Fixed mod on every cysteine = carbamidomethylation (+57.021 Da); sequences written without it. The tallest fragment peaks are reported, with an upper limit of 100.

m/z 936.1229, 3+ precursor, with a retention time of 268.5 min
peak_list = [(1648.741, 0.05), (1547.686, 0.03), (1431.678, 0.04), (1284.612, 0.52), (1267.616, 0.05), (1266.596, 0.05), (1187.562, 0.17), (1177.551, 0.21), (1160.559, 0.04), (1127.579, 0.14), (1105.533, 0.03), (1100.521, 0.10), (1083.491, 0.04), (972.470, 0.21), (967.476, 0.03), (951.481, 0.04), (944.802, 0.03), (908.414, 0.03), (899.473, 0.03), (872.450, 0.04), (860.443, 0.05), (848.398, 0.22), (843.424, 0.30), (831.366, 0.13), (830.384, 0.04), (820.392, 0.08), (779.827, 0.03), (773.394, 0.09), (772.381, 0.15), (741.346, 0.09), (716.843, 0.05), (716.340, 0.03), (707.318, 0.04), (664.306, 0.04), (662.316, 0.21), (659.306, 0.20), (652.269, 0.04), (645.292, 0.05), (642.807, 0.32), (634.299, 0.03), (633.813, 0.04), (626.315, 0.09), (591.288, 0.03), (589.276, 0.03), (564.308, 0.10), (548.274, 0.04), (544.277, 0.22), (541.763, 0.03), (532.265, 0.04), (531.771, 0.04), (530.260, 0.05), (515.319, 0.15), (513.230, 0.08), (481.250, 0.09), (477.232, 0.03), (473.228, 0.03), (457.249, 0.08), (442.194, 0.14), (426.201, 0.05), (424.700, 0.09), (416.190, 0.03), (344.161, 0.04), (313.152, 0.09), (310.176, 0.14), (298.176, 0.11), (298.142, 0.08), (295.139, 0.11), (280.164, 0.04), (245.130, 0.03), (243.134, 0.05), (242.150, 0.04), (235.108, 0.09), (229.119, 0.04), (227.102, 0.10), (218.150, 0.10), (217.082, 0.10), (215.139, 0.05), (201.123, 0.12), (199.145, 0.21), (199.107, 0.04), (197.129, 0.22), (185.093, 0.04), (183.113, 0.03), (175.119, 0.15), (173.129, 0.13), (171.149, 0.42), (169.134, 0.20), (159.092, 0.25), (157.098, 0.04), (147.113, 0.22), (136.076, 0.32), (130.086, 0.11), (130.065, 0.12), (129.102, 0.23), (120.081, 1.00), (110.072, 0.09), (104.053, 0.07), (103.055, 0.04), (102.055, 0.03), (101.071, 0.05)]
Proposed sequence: VVPVTSYNWLTDFPSQEALDSFYK (prob. 0.99)
PTMs: none
Molecular formula: C132H188N28O40
Calculated monoisotopic mass: 2805.3538 Da
Matched intensity: 70%
Backbone bonds with an ion: 14 of 23
Organism: Homo sapiens
Observed mass: 2805.347 Da
What each peak is:
m/z 101.071: Imm-Q
m/z 102.055: Imm-E
m/z 120.081: Imm-F
m/z 129.102: y1-H2O
m/z 130.086: y1-NH3
m/z 136.076: Imm-Y
m/z 147.113: y1
m/z 157.098: int(PS-CO)
m/z 159.092: Imm-W
m/z 169.134: int(VP-CO)
m/z 171.149: a2
m/z 173.129: int(VT-CO)
m/z 183.113: int(VT-H2O)
m/z 185.093: int(PS)
m/z 197.129: int(VP)
m/z 199.145: b2
m/z 201.123: int(VT)
m/z 215.139: int(LT)
m/z 217.082: int(TD)
m/z 229.119: int(LD)
m/z 235.108: int(SF)
m/z 245.130: int(FP)
m/z 280.164: int(PVT-H2O)
m/z 295.139: int(PSQ-H2O)
m/z 298.176: int(PVT)
m/z 310.176: y2
m/z 313.152: int(PSQ)
m/z 442.194: int(PSQE)
m/z 457.249: y3
m/z 477.232: int(LTDF)
m/z 513.230: int(PSQEA)
m/z 541.763: y9-H2O++
m/z 544.277: y4
m/z 548.274: int(PVTSY)
m/z 626.315: int(PSQEAL)
m/z 633.813: y11-H2O++
m/z 634.299: y11-NH3++
m/z 642.807: y11++
m/z 659.306: y5
m/z 662.316: int(PVTSYN)
m/z 716.340: y12++
m/z 716.843: y12++ M+1
m/z 772.381: y6
m/z 843.424: y7
m/z 860.443: b8
m/z 972.470: y8
m/z 1083.491: y9-NH3
m/z 1100.521: y9
m/z 1187.562: y10
m/z 1266.596: y11-H2O
m/z 1284.612: y11
m/z 1431.678: y12

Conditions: Organism: Homo sapiens. Sample details: material: ejaculated spermatozoa. Proteolytic enzyme: trypsin. Fragmentation by HCD.